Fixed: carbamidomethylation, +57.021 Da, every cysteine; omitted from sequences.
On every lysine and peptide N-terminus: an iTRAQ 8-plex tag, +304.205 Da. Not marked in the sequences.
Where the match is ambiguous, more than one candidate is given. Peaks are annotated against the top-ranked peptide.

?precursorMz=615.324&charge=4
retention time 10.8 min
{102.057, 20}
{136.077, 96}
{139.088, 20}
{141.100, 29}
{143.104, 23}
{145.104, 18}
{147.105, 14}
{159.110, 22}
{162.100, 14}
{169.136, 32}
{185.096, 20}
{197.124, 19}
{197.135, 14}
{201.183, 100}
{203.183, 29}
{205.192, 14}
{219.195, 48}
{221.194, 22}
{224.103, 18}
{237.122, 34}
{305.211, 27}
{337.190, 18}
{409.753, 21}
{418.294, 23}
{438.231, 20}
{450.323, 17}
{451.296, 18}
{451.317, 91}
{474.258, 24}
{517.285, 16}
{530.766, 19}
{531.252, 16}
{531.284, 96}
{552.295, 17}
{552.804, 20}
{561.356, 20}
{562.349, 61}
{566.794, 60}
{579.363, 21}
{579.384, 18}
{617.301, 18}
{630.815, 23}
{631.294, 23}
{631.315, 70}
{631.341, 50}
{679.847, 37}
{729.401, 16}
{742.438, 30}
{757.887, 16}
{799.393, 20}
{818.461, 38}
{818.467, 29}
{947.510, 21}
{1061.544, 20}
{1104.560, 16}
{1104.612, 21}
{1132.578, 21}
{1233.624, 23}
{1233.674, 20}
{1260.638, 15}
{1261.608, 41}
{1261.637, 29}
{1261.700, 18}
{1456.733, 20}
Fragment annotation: y1 (451.317), y2 (579.384), y3 (742.438), b1 (418.294), b4 (818.467), b5 (947.510), b5 2+ (474.258), b6 (1061.544), b6 2+ (531.284), b7 (1132.578), b7 2+ (566.794), b8 (1261.637), b8 2+ (631.315), b9 2+ (679.847), b11 2+ (757.887), y2-NH3 (562.349), immonium Y (136.077), whole tag (305.211)
Proposed sequence: LREDENAEPVGTTYQK
Probability correct: 99%
PTMs: only the fixed ones; Chemical formula: C92[13C]14H172N28[15N]2O36; Backbone bonds with an ion: 11 of 15; Source protein: Drebrin (Dbn1, Q07266); Protein's organism: Rattus norvegicus

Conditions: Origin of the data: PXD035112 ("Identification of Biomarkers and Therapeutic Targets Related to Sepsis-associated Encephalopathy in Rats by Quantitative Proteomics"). Sample: Rattus norvegicus. Experimental condition: strain: Sprague-Dawley; material: whole brain tissue; time: 24 h after surgery; mixed groups: cecal ligation and puncture sepsis and sham surgery. Protein digestion was performed with trypsin. Measured on TripleTOF 5600.